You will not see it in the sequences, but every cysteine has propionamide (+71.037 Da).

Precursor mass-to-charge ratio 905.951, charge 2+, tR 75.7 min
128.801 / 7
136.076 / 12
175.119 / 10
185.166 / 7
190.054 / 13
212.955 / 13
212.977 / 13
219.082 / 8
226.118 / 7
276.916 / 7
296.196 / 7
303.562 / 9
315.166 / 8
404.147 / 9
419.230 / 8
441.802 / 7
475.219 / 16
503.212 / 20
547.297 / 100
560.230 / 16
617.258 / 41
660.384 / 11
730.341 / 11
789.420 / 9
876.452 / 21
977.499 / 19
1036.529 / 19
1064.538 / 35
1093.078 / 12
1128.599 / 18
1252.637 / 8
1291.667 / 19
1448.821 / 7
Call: QEYVGGISTSEIPQFR
ID confidence: 0.50
Other candidates: QEYVGGLSTSEIPQFR [0.50]
Neutral mass: 1809.887 Da
Peak assignments (first sequence): 175.119 = y1, 547.297 = y4, 660.384 = y5, 789.420 = y6, 876.452 = y7, 977.499 = y8, 1064.538 = y9, 1291.667 = y12, 404.147 = b3-NH3, 503.212 = b4-NH3, 560.230 = b5-NH3, 617.258 = b6-NH3, 730.341 = b7-NH3, 226.118 = int. PQ, 315.166 = int. GGIS, 136.076 = imm Y

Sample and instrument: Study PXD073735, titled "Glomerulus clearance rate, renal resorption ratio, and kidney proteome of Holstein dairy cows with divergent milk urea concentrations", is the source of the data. The sample was taken from Bos taurus. Conditions of this sample: strain: German Holstein; material: kidney cortex and medulla; medium: total mixed ration, 15% crude protein. The protein sample was treated with trypsin for digestion. The data come from Q Exactive HF.